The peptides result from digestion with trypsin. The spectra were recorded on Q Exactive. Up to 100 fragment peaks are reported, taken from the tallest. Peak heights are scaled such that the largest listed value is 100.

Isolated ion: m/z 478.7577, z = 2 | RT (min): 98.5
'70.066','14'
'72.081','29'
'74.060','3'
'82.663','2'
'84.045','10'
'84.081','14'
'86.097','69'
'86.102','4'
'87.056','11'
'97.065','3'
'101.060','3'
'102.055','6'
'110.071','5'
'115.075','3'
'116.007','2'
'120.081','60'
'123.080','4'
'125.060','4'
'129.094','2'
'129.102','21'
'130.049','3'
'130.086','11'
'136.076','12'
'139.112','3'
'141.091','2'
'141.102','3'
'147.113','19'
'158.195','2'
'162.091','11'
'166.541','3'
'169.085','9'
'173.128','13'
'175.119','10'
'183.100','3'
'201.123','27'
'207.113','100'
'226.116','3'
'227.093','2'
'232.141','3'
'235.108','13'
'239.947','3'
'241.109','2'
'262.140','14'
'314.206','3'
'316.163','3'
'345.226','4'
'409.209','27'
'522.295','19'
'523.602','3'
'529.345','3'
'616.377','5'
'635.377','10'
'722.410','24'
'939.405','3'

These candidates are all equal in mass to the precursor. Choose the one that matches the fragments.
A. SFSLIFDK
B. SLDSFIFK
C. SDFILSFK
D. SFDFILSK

Final answer: A, SFSLIFDK. Matches (b and y ions) = 7 for A, 2 for B, 1 for C and 3 for D.

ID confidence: high
What each peak is:
ion	m/z
immonium K-NH3	84.081
immonium L/I	86.097
immonium F	120.081
y1-H2O	129.102
y1-NH3	130.086
y1	147.113
internal SL-CO	173.128
internal SL	201.123
a2	207.113
b2	235.108
y2	262.140
internal SLI	314.206
y3	409.209
y4	522.295
y5	635.377
y6	722.410